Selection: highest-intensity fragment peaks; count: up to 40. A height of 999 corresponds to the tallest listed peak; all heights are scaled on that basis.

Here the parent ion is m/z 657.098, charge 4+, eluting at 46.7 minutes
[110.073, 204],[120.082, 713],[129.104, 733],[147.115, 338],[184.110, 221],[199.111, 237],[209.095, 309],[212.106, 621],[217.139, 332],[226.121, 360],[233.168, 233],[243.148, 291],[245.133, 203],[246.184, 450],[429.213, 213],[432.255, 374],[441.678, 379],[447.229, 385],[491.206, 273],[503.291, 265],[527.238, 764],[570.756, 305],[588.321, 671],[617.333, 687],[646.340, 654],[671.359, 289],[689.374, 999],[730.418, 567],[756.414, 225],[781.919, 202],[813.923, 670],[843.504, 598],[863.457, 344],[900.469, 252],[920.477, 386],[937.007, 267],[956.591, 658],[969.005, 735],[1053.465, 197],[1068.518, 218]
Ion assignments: 689.374 (b6), 969.005 (y18²⁺), 129.104 (y1-H2O), 120.082 (Imm-F), 617.333 (y6), 588.321 (b5), 813.923 (y15²⁺), 956.591 (y9), 646.340 (y18³⁺), 212.106 (internal-PN), 843.504 (y8), 730.418 (y7), 246.184 (y2), 920.477 (y17²⁺), 447.229 (internal-PTFT), 432.255 (y4), 226.121 (b2-NH3), 863.457 (y16²⁺), 147.115 (y1), 243.148 (b2), 671.359 (b6-H2O), 937.007 (y18-CH4SO²⁺), 503.291 (y5), 900.469 (b8), 199.111 (internal-PT), 756.414 (y14²⁺), 184.110 (internal-PN-CO), 110.073 (Imm-H), 781.919 (y15-CH4SO²⁺)
Proposed sequence: NKPTFTPNVDM[Oxidation]GDHVIIINAGEVK
Confidence: secure, 99%
Other possibilities: none close
PTMs: oxidation on M11; Backbone bonds with an ion: 15 of 23; Taxon: Leuconostoc gasicomitatum

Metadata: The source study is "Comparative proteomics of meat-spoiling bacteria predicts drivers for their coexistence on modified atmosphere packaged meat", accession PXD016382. Experimental condition: material: bacterial cells; medium: meat simulation medium; time: exponential growth phase. Protease for the digest: trypsin. The fragmentation method was HCD, and the measurements were made on Q Exactive HF-X.